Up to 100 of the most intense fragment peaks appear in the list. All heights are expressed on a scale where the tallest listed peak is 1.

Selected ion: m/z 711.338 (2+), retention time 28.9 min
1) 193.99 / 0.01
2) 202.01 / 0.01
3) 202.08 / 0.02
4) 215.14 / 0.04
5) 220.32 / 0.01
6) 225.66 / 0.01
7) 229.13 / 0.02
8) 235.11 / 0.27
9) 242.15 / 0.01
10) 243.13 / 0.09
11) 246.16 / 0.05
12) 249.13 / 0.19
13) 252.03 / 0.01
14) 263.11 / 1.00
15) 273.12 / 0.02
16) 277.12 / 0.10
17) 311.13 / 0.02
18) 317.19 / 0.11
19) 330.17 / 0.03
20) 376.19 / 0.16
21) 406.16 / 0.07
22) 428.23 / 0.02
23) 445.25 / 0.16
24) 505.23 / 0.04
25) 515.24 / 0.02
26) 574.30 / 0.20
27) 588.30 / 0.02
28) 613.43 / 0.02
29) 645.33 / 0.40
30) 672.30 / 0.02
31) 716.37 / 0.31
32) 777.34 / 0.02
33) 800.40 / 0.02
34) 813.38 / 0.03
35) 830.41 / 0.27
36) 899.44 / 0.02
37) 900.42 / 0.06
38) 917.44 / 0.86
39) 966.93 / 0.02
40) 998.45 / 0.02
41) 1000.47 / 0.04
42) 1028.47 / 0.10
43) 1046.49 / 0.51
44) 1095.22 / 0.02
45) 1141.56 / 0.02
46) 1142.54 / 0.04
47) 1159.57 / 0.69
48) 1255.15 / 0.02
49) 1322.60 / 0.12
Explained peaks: 246.16 (y2+ +AR), 317.19 (y3+ +A), 445.25 (y4+ +Q), 574.30 (y5+ +E), 645.33 (y6+ +A), 716.37 (y7+ +A), 830.41 (y8+ +N), 917.44 (y9+ +S), 1046.49 (y10+ +E), 1159.57 (y11+ +L), 1322.60 (y12+ +M[Dioxidation]), 263.11 (b2+ +VM[Dioxidation]), 376.19 (b3+ +L), 505.23 (b4+ +E), 777.34 (b7+ +SNA), 229.13 (y2-NH3+), 428.23 (y4-NH3+), 813.38 (y8-NH3+), 899.44 (y9-H2O+), 900.42 (y9-NH3+), 1028.47 (y10-H2O+), 1141.56 (y11-H2O+), 1142.54 (y11-NH3+), 235.11 (a2+), 202.08 (internal SN), 215.14 (internal LE-CO), 243.13 (internal LE), 249.13 (internal M[Dioxidation]L-CO), 273.12 (internal SNA), 277.12 (internal M[Dioxidation]L), 330.17 (internal LES), 406.16 (internal M[Dioxidation]LE)
Sequences that fit:
1. VM[Dioxidation]LESNAAEQAAR - 0.90
Elemental formula: C56H96N18O23S; Calculated monoisotopic mass: 1420.6616 Da; Intensity explained: 95%; Organism: Chlorobaculum tepidum; Measured neutral mass: 1420.661 Da; Order taken from the database: A12-R13

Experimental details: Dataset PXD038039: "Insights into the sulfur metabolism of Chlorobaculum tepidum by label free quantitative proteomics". Species: Chlorobaculum tepidum TLS. Recorded for this sample: material: extracellular sulfur globules; time: 40 hours post incubation. The peptides come from proteins digested with trypsin. The fragmentation method was HCD.